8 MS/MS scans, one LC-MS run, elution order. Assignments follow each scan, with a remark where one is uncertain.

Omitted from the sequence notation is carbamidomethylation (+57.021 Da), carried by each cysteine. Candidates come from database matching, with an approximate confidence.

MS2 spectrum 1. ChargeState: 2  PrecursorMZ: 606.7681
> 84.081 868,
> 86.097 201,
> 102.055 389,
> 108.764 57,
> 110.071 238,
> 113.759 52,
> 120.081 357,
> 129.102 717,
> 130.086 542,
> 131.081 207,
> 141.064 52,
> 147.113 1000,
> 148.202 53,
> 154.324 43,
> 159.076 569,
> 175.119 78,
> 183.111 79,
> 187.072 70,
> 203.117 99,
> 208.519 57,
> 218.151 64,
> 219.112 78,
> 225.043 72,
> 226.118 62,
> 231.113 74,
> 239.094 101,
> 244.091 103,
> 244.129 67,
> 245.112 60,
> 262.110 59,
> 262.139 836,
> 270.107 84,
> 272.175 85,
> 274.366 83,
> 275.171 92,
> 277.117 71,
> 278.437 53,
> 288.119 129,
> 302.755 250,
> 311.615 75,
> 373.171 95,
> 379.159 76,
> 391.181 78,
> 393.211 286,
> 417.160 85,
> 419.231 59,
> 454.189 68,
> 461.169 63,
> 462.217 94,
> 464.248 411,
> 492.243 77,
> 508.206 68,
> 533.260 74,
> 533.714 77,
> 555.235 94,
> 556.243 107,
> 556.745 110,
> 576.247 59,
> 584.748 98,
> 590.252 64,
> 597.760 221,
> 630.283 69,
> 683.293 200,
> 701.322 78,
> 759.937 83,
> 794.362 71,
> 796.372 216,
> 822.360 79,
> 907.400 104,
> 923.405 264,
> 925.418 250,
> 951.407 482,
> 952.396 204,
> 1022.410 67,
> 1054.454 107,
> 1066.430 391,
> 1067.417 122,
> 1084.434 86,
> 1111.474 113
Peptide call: none found

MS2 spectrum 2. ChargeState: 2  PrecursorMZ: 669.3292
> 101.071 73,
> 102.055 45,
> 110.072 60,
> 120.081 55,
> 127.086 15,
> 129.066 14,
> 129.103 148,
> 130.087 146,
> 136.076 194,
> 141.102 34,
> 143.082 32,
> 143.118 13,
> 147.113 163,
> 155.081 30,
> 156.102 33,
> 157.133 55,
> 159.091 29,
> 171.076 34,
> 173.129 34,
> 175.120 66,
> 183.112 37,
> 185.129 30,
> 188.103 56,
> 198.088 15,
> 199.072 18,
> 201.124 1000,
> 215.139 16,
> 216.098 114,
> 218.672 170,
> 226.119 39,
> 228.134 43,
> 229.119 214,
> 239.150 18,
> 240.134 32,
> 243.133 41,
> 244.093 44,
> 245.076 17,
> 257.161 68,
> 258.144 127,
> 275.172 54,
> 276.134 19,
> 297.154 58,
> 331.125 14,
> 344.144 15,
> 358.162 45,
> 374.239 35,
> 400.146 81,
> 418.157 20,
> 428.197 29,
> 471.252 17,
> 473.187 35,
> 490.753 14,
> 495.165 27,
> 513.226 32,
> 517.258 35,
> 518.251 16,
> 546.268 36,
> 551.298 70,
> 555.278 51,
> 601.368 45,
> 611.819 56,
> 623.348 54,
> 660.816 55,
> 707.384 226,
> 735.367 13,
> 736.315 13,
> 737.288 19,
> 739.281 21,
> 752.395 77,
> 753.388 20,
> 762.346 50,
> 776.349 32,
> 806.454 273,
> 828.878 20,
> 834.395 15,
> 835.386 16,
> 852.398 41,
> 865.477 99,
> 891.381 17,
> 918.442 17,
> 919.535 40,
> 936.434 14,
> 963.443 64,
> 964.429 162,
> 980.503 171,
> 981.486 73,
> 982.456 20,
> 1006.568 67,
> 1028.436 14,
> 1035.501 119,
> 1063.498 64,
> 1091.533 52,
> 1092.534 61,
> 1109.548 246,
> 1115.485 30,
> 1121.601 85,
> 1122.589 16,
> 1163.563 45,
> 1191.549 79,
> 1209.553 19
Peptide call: DIEDLELNVQK plus a sodium ion in place of a proton (+21.982 Da), site not determined
Conf.: 0.90
Matched peaks: 101.071 = Imm-Q; 102.055 = Imm-E; 129.103 = y1-H2O; 130.087 = y1-NH3; 147.113 = y1; 201.124 = a2; 215.139 = internal-IE-CO; 228.134 = internal-LN; 229.119 = b2; 243.133 = internal-IE; 245.076 = internal-ED; 257.161 = y2-H2O; 258.144 = y2-NH3; 275.172 = y2; 358.162 = b3; 374.239 = y3; 471.252 = y4-NH3; 473.187 = b4; 490.753 = y8++; 546.268 = y9-H2O++; 555.278 = y9++; 601.368 = y5; 611.819 = y10++; 660.816 = parent-NH3++; 735.367 = y6-NH3; 737.288 = b6; 752.395 = y6; 865.477 = y7; 936.434 = a8; 964.429 = b8; 980.503 = y8; 1035.501 = a9; 1063.498 = b9; 1091.533 = y9-H2O; 1092.534 = y9-NH3; 1109.548 = y9; 1163.563 = a10; 1191.549 = b10

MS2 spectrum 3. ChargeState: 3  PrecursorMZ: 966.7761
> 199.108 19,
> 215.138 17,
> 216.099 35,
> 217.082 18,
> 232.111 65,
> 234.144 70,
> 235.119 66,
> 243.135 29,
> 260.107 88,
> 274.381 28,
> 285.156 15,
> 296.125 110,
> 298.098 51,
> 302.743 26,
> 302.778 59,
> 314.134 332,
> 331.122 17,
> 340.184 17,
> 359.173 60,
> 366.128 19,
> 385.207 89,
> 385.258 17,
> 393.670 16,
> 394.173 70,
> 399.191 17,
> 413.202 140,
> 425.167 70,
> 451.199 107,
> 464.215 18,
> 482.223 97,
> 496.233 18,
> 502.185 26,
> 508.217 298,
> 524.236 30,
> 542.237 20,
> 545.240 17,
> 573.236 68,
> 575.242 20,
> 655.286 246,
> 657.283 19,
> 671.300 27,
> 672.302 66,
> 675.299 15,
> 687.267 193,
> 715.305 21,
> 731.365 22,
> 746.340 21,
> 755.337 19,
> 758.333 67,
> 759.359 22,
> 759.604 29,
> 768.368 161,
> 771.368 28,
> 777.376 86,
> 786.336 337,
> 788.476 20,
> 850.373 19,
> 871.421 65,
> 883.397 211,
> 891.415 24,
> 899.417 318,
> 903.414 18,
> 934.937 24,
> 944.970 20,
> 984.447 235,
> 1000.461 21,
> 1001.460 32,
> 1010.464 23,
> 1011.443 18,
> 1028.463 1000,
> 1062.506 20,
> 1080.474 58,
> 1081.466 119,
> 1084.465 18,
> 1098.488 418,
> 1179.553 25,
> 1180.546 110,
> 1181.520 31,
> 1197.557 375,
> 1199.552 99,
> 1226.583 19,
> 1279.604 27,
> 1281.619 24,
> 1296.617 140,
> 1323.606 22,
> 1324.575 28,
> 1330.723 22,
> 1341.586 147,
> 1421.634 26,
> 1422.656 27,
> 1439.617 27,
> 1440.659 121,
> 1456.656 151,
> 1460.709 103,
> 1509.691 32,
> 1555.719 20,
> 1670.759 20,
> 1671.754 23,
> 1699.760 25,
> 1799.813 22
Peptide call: HCGFGQVLEPTDVCVVNTDLFGGCSK via the M+2 peak
Conf.: 0.99
Matched peaks: 199.108 = internal-PT; 215.138 = internal-LE-CO; 216.099 = internal-NT; 217.082 = internal-TD; 232.111 = internal-VC-CO; 234.144 = y2; 243.135 = internal-LE; 260.107 = internal-VC; 285.156 = internal-GQV; 296.125 = internal-PTD-H2O; 298.098 = b2; 314.134 = internal-PTD; 331.122 = internal-NTD; 340.184 = internal-LEP; 359.173 = internal-VCV; 393.670 = b7++; 394.173 = y3; 413.202 = internal-PTDV; 451.199 = y4; 502.185 = b4; 508.217 = y5; 573.236 = internal-PTDVC; 655.286 = y6; 671.300 = b12++; 672.302 = internal-PTDVCV; 687.267 = b6; 768.368 = y7; 786.336 = b7; 850.373 = b15++; 871.421 = a8; 883.397 = y8; 891.415 = b16-NH3++; 899.417 = b8; 934.937 = y17++; 984.447 = y9; 1000.461 = a9; 1001.460 = a9 isotope; 1010.464 = b9-H2O; 1011.443 = b9-NH3; 1028.463 = b9; 1080.474 = y10-H2O; 1081.466 = y10-NH3; 1098.488 = y10; 1179.553 = y11-H2O; 1180.546 = y11-NH3; 1197.557 = y11; 1279.604 = y12-NH3; 1296.617 = y12; 1324.575 = b12-NH3; 1341.586 = b12; 1422.656 = b13-H2O; 1439.617 = y13-NH3; 1440.659 = b13; 1456.656 = y13; 1555.719 = y14; 1670.759 = y15; 1671.754 = a15; 1699.760 = b15

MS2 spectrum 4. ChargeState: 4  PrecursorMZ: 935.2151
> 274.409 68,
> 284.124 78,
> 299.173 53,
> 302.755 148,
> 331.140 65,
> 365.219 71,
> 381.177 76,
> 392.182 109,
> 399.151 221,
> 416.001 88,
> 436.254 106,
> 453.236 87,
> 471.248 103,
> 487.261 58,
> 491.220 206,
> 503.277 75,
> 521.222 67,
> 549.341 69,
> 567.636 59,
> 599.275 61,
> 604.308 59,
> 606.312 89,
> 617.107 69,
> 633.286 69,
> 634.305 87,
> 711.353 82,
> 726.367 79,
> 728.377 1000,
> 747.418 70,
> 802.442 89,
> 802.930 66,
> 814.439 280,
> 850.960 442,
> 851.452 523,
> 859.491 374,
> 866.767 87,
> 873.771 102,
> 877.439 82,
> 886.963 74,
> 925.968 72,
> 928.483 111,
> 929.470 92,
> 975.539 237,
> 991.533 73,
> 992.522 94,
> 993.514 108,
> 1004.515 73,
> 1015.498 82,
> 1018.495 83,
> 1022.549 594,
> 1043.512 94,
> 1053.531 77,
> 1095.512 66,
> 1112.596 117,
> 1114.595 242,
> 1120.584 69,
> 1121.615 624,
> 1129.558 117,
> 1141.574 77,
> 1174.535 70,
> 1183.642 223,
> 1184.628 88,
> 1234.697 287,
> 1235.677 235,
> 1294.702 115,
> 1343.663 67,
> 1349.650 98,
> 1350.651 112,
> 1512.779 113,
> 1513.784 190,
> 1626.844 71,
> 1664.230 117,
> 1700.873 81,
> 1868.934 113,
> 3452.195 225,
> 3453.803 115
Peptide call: CGLIFHTDIHFIGEPAPEATWTLNSNPLLSNDR via the M+2 peak
Conf.: 0.90
Matched peaks: 331.140 = b3; 491.220 = y4; 604.308 = y5; 814.439 = y7; 928.483 = y8; 1015.498 = y9; 1129.558 = y10; 1141.574 = y21++

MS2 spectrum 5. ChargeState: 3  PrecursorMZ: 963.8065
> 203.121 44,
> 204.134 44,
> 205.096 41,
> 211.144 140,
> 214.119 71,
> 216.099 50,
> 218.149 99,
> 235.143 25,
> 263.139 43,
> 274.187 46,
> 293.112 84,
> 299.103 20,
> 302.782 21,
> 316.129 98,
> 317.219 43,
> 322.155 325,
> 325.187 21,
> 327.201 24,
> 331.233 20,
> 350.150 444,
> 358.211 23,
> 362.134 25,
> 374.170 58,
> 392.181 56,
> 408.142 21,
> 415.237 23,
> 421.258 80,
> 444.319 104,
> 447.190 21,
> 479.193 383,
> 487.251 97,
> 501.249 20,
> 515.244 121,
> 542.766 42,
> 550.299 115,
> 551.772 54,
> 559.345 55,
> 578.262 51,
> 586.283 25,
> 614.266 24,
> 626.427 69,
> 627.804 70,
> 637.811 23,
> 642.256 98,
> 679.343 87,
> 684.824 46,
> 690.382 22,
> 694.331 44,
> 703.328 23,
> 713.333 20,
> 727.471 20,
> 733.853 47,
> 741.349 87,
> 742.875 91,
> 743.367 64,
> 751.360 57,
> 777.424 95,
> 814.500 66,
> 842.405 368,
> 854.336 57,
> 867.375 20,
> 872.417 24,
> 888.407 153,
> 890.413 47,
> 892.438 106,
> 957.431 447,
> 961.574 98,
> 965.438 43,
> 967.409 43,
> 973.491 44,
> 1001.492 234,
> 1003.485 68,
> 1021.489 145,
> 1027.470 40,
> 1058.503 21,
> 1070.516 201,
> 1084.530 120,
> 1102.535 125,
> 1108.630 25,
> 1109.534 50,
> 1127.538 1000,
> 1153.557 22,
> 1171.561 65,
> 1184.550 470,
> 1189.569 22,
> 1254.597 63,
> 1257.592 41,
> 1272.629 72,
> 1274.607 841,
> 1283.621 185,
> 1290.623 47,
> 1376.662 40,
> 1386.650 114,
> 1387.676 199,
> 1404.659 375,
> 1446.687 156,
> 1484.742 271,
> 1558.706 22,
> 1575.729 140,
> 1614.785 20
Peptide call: MVFHPEFLTSTNPLFGIDYEEFVR via the M+1 peak
Conf.: 0.99
Matched peaks: 203.121 = a2; 205.096 = internal-FG; 211.144 = internal-PL; 216.099 = internal-TN; 274.187 = y2; 293.112 = internal-YE; 325.187 = internal-NPL; 358.211 = internal-PLF; 374.170 = internal-PEF; 392.181 = internal-IDY; 408.142 = internal-DYE; 415.237 = internal-PLFG; 421.258 = y3; 487.251 = a4; 501.249 = b8++; 515.244 = b4; 542.766 = b9-H2O++; 550.299 = y4; 551.772 = b9++; 586.283 = b10-H2O++; 637.811 = y10++; 679.343 = y5; 742.875 = y12++; 751.360 = b13++; 842.405 = y6; 888.407 = b7; 957.431 = y7; 973.491 = a8; 1001.492 = b8; 1070.516 = y8; 1084.530 = b9-H2O; 1102.535 = b9; 1109.534 = y9-H2O; 1127.538 = y9; 1171.561 = b10-H2O; 1189.569 = b10; 1257.592 = y10-NH3; 1274.607 = y10; 1290.623 = b11; 1376.662 = a12; 1386.650 = b12-H2O; 1387.676 = y11; 1404.659 = b12; 1484.742 = y12; 1614.785 = b14

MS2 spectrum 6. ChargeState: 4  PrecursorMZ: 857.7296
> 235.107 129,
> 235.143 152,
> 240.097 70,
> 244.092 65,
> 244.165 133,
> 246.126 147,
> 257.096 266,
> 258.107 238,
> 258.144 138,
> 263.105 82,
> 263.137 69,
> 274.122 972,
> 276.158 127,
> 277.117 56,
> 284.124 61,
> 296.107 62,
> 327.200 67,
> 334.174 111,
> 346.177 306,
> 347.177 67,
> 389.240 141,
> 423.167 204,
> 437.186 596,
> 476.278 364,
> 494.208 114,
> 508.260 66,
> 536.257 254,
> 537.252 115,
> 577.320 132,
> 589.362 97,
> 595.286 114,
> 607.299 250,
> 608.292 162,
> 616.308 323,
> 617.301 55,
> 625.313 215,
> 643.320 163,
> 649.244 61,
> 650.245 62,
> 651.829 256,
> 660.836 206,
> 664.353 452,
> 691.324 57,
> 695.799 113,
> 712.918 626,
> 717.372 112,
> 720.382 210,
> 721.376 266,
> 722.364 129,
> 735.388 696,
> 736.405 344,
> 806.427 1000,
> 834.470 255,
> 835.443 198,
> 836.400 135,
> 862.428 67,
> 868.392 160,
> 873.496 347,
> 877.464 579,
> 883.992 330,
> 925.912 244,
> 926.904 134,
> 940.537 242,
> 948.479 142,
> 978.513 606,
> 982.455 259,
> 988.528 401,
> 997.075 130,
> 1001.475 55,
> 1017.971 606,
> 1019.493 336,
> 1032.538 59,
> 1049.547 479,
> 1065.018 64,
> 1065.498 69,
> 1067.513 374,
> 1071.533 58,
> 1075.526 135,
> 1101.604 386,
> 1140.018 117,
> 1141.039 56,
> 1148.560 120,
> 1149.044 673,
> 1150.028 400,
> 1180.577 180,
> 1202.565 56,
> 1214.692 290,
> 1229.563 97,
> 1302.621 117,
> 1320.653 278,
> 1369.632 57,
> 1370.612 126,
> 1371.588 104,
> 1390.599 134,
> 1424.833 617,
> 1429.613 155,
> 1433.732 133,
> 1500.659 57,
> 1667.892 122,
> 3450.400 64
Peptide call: LVEQHNLNAETAIILVNEPILLDHFLSITR via the M+2 peak
Conf.: 0.99
Matched peaks: 327.200 = internal-LVN; 476.278 = y4; 589.362 = y5; 616.308 = b11-H2O++; 625.313 = b11++; 651.829 = b12-H2O++; 660.836 = b12++; 712.918 = y12++; 717.372 = b13++; 721.376 = b6; 834.470 = y14++; 873.496 = y7; 883.992 = y15++; 940.537 = y16++; 948.479 = b8; 988.528 = y8; 997.075 = y17++; 1101.604 = y9; 1148.560 = b10; 1214.692 = y10; 1302.621 = b12-H2O; 1320.653 = b12; 1424.833 = y12; 1433.732 = b13; 1667.892 = y14

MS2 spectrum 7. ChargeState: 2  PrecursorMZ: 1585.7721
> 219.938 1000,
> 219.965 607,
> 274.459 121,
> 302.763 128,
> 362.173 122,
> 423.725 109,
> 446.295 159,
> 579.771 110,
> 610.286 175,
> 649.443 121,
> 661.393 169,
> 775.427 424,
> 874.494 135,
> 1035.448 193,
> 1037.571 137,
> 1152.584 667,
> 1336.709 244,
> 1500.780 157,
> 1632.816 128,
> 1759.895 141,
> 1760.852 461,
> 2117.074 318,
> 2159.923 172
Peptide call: ALYDFVDNNPFIEMYAIDYVNNTSIVK via the M+2 peak
Conf.: 0.85
Matched peaks: 362.173 = internal-DFV; 446.295 = y4; 610.286 = b5; 661.393 = y6; 775.427 = y7; 874.494 = y8; 1035.448 = b9-NH3; 1037.571 = y9; 1152.584 = y10; 1336.709 = y12; 2117.074 = y18

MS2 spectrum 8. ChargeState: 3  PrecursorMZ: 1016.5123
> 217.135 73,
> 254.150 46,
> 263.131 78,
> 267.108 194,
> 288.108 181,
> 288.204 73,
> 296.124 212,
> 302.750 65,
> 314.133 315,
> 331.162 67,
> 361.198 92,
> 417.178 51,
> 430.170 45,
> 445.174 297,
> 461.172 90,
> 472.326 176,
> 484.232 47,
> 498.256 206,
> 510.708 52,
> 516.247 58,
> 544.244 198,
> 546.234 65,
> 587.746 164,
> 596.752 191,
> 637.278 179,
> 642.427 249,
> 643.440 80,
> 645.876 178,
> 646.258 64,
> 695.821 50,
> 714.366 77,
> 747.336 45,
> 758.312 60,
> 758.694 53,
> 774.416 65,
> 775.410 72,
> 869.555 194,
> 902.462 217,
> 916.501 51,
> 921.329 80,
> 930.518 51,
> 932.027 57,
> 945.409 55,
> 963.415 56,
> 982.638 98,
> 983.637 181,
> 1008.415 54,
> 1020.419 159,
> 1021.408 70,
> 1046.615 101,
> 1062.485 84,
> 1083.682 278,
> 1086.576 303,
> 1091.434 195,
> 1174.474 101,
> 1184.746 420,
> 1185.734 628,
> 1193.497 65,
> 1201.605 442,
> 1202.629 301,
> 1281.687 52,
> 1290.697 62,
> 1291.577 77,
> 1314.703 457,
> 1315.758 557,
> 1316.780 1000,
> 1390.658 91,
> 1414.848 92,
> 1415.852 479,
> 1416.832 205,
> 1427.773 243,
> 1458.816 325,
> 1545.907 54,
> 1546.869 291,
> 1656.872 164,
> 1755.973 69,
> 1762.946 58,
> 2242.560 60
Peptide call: HEYSEQM[Oxidation]VATVVTQLLDALQYLHWR via the M+1 peak
Conf.: 0.99
Matched peaks: 267.108 = b2; 361.198 = y2; 430.170 = b3; 461.172 = b7++; 498.256 = y3; 510.708 = b8++; 546.234 = b9++; 587.746 = b10-H2O++; 596.752 = b10++; 637.278 = b11-H2O++; 646.258 = b5; 695.821 = b12++; 774.416 = y5; 902.462 = y6; 921.329 = b7; 1020.419 = b8; 1086.576 = y8; 1091.434 = b9; 1174.474 = b10-H2O; 1201.605 = y9; 1291.577 = b11; 1314.703 = y10; 1390.658 = b12; 1427.773 = y11; 1656.872 = y13; 1755.973 = y14

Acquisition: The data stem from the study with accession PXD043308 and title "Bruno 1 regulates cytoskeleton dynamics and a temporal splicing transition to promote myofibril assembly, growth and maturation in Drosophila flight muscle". Origin (species): Drosophila melanogaster. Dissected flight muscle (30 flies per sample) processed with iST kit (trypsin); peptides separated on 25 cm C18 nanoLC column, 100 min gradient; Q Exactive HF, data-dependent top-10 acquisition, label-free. Recorded for this sample: material: flight muscle. Enzyme: trypsin. Setup: Q Exactive HF, HCD.